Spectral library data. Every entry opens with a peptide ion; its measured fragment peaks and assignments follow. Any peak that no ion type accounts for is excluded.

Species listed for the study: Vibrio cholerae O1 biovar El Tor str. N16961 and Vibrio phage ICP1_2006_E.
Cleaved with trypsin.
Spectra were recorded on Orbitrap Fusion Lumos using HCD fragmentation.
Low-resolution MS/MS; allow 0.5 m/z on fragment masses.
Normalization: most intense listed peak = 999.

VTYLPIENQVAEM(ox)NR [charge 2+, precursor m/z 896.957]
136.01 999 imm. Y
173.01 65 a2
175.15 75 y1
183.07 369 b2-H2O
201.07 107 b2
289.11 65 y2
346.09 394 b3-H2O
364.06 58 b3
459.15 44 b4-H2O
547.12 37 y4-H2O
636.21 75 y5
735.21 48 y6
913.37 98 b8-NH3
1316.46 36 y11
Match probability: 99%

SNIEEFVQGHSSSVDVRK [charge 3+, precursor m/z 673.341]
174.07 126 a2
185.04 267 b2-NH3
202.07 999 b2
259.03 446 y4++
286.17 112 y2-NH3
297.04 120 b3-H2O
303.13 83 y2
385.18 114 y3-NH3
402.17 998 y3
403.11 235 y3 M+1
517.12 150 y4
573.17 265 b5
703.29 136 y6
723.36 92 y13++
790.32 275 y7
877.30 343 y8
878.29 153 y8 M+1
1014.40 213 y9
1015.43 90 y9 M+1
1071.41 442 y10
1072.42 187 y10 M+1
1182.51 100 y11-NH3
1199.42 135 y11
1200.42 111 y11 M+1
Match probability: 99%

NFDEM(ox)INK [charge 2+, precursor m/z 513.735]
120.05 999 imm. F
129.04 362 y1-H2O
130.03 409 y1-NH3
147.08 170 y1
234.08 487 a2
243.17 59 y2-H2O
244.05 143 b2-H2O or y2-NH3
245.00 278 b2-NH3
261.07 436 y2
262.06 91 b2
374.08 280 y3
375.10 63 y3 M+1
377.13 34 b3
457.19 125 y7++
521.10 82 y4
650.16 81 y5
765.27 120 y6
Match probability: 99%

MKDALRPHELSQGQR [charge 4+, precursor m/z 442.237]
175.02 999 y1
286.13 477 y2-NH3
360.13 779 y3
361.15 253 y3 M+1
488.17 259 y4
575.23 491 y5
Match probability: 99%

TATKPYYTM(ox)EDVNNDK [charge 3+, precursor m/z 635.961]
145.04 999 a2
147.04 211 y1
173.08 384 b2
245.01 104 y2-NH3
262.06 309 y2
358.08 102 y3-H2O
376.13 362 y3
384.18 90 b4-H2O
490.14 509 y4
491.08 144 y4 M+1
589.08 307 y5
590.00 113 y5 M+1
704.18 188 y6 or y11++
816.24 85 y7-NH3
833.23 176 y7
Match probability: 99%